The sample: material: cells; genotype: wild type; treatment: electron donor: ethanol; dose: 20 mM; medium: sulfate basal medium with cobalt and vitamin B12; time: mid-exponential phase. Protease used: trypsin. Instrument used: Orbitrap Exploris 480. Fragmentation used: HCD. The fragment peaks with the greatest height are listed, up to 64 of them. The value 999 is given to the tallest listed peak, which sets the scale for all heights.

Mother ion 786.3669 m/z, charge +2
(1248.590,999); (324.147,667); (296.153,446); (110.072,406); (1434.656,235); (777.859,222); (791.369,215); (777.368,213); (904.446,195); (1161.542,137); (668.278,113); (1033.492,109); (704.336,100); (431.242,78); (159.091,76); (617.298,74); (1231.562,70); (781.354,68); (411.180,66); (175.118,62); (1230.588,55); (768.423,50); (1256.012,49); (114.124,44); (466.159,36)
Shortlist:
1. HWSQELSSGEQQR	0.99
Calculated mass: 1570.7124 Da; Error: +4.3 ppm; Backbone bonds with an ion: 10 of 12
Annotated peaks:
imm H	110.072
imm W	159.091
y(1)	175.118
a(2)	296.153
b(2)	324.147
b(3)	411.180
y(3)	431.242
y(5)	617.298
b(5)	668.278
y(6)	704.336
precursor-H2O^2	777.368
precursor-NH3^2	777.859
b(6)	781.354
y(7)	791.369
y(8)	904.446
y(9)	1033.492
y(10)	1161.542
y(11)-H2O	1230.588
y(11)-NH3	1231.562
y(11)	1248.590
y(12)	1434.656